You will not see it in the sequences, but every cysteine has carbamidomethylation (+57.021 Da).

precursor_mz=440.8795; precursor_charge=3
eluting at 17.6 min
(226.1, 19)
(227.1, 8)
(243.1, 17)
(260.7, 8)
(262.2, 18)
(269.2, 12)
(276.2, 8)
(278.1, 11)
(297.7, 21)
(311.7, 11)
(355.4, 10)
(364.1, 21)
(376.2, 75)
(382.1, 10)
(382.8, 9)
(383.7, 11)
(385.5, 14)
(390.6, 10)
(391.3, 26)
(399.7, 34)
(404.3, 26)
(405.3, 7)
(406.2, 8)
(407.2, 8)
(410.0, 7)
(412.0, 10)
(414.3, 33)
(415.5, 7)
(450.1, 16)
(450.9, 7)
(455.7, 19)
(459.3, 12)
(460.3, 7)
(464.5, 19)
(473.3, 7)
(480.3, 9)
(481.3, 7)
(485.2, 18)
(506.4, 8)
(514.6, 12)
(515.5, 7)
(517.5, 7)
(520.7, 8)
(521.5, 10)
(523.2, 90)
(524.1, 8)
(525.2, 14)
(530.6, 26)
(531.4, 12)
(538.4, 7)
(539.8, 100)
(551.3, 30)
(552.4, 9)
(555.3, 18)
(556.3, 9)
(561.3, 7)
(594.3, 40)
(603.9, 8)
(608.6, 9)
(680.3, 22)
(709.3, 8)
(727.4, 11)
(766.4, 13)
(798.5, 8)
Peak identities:
243.1 b2
262.2 y2
278.1 b5++
297.7 y5++ or b6-H2O++
355.4 y6++ or b7-H2O++
364.1 b7++
376.2 y3
383.7 y7++
399.7 b8++
473.3 b9++
523.2 y4
524.1 y4 iso1
539.8 y10++
555.3 b5
556.3 b5 iso1
594.3 y5
603.9 y11++
709.3 y6
727.4 b7
766.4 y7
798.5 b8
Top candidate: NKPSQGDAFNSR
ID confidence: 0.99
Modified residues: none; Elemental formula: C54H85N19O20; Calculated mass: 1319.6218 Da; Error: -3.9 ppm; Matched intensity: 50%; Backbone bonds with an ion: 8 of 11; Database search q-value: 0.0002; Measured neutral mass: 1319.617 Da; Stretches of unproven order: P3-Q5, S11-R12

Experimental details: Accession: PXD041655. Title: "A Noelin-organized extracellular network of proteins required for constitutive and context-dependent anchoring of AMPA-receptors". Species listed for the study: Mus musculus and Rattus norvegicus. Recorded for this sample: method: Orbitrap Elite, nanoLC-MS/MS, CID top-10, positive; genotype: wild type; treatment: affinity purification with anti-GluA1-4 antibody mix. Digestion of the proteins employed trypsin. The fragments were produced by CID. MS2 resolution: low (0.5 m/z tolerance).